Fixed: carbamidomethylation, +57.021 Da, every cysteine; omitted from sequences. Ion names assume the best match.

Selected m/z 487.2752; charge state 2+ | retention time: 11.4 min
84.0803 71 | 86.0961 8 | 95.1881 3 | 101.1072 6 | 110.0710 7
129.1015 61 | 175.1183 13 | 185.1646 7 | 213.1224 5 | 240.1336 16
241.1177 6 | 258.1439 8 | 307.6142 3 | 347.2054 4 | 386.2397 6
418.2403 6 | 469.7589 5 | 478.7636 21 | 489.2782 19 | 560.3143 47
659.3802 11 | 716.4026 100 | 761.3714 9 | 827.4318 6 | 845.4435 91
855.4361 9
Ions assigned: 175.1183: y_1 +R, 347.2054: y_3 +TA, 418.2403: y_4 +A, 489.2782: y_5 +A, 560.3143: y_6 +A, 659.3802: y_7 +V, 716.4026: y_8 +G, 845.4435: y_9 +E, 258.1439: b_2 +KE, 827.4318: y_9-H2O, 240.1336: b_2-H2O, 241.1177: b_2-NH3, 101.1072: a_1, 478.7636: p-NH3++, 84.0803: immonium K-NH3
Leading candidate: KEGVAAATAR
Assignment confidence: near certain
Modifications: none
Precursor error: +0.6 ppm
Cleavages seen: 8 of 9
Source protein: Rhoptry neck protein 2 (RON2, B6KV60)
Organism: Toxoplasma gondii
Observed mass: 972.536 Da
Residues the ladder does not order: T8-A9

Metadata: This one is from Toxoplasma gondii ME49. Experimental condition: strain: ME49; extract: in-gel tryptic digest. The digestion used trypsin. The spectra were recorded on Orbitrap Eclipse.